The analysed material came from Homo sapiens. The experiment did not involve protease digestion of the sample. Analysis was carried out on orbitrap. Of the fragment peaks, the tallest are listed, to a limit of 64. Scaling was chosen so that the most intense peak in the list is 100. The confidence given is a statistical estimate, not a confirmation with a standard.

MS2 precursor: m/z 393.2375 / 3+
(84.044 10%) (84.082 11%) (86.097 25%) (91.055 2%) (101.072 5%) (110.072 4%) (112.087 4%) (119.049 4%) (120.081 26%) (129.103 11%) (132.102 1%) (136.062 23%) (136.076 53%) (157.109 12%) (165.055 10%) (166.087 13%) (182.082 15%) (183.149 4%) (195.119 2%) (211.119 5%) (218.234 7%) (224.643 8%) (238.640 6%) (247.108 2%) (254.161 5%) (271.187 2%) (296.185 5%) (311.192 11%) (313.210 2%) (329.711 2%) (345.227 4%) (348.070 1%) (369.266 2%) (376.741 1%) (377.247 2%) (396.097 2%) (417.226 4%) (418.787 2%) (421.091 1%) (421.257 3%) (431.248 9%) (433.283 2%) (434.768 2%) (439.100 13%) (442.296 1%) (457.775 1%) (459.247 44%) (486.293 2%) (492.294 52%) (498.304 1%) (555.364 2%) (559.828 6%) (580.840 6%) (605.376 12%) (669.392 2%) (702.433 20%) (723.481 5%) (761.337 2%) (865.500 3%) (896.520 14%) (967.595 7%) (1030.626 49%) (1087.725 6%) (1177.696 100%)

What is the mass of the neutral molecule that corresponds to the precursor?
Neutral mass: 1176.691 Da; formula: (m/z − 1.00728) × 3.

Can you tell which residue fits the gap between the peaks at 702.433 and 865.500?
The residue matching the gap of 163.067 is tyrosine (Y), residue mass 163.063.

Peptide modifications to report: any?
No.

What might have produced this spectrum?
RRYPIARVF [99%]

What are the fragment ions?
1177.696 precursor
136.076 Y immonium
492.294 y4
459.247 b3-NH3
120.081 F immonium
86.097 L/I immonium
702.433 y6
896.520 b7-NH3
166.087 y1
157.109 b2(2+)
605.376 y5
238.640 b3(2+)
296.185 b2-NH3
417.226 int RYP
112.087 R-NH3 immonium
865.500 y7
421.257 y3
313.210 b2
669.392 b5-NH3
498.304 b8-NH3(2+)

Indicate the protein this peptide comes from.
Golgin subfamily A member 5 (GOLGA5, Q8TBA6), residues 692 to 700.

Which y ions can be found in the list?
y1, y3, y4, y5, y6 and y7.

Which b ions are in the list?
b2 and b3.